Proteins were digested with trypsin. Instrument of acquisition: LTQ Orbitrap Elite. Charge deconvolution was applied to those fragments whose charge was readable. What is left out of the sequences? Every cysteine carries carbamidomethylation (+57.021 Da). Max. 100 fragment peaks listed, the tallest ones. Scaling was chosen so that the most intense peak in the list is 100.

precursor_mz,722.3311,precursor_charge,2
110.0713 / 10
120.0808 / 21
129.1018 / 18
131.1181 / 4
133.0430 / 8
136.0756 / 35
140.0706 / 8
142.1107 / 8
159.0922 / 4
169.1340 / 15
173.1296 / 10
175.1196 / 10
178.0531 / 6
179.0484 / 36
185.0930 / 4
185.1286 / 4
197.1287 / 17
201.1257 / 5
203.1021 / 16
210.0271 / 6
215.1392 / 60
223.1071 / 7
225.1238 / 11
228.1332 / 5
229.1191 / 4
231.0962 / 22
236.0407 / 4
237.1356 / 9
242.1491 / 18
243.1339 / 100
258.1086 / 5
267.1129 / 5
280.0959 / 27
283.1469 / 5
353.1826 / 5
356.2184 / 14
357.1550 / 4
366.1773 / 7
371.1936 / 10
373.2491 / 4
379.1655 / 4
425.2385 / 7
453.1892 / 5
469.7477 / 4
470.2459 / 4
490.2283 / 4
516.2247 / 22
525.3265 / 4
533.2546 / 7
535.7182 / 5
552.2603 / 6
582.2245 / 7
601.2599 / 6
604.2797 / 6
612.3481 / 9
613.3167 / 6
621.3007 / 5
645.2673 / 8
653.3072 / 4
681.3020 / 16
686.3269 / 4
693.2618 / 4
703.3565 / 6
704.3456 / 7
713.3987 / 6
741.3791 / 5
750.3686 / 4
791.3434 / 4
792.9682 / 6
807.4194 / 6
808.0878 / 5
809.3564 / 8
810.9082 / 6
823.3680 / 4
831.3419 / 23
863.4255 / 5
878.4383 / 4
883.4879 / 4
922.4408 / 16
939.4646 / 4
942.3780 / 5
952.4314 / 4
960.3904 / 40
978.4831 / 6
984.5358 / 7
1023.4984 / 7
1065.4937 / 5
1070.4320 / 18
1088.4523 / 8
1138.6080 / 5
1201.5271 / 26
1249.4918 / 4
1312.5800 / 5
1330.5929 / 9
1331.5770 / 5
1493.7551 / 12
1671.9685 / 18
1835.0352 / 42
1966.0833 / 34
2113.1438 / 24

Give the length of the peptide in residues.
It contains 11 residues.

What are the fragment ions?
110.07 is immonium H, 133.04 is immonium C(cam), 159.09 is immonium W, 179.05 is y1, 215.14 is a2, 225.12 is b2-H2O, 237.14 is int(HV), 242.15 is int(LQ), 243.13 is b2, 258.11 is int(QE), 280.10 is y2, 353.18 is int(ELQ-H2O), 356.22 is b3, 366.18 is int(EHV), 371.19 is int(ELQ), 379.17 is y3, 453.19 is int(WEH), 516.22 is y4, 533.25 is b8(2+), 535.72 is y8-H2O(2+), 552.26 is int(WEHV), 613.32 is b5, 645.27 is y5, 831.34 is y6, 942.38 is y7-H2O, 960.39 is y7, 1065.49 is b8, 1070.43 is y8-H2O, 1088.45 is y8, 1201.53 is y9, 1312.58 is y10-H2O

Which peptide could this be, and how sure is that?
IELQEWEHVTC 0.99

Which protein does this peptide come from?
Cleavage and polyadenylation specificity factor subunit 1 (CPSF1, Q10570), residues 1092 to 1102.

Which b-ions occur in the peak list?
b2, b3, b5 and b8.

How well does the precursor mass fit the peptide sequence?
From the calculated m/z, 722.3323, an error of -1.6 ppm follows.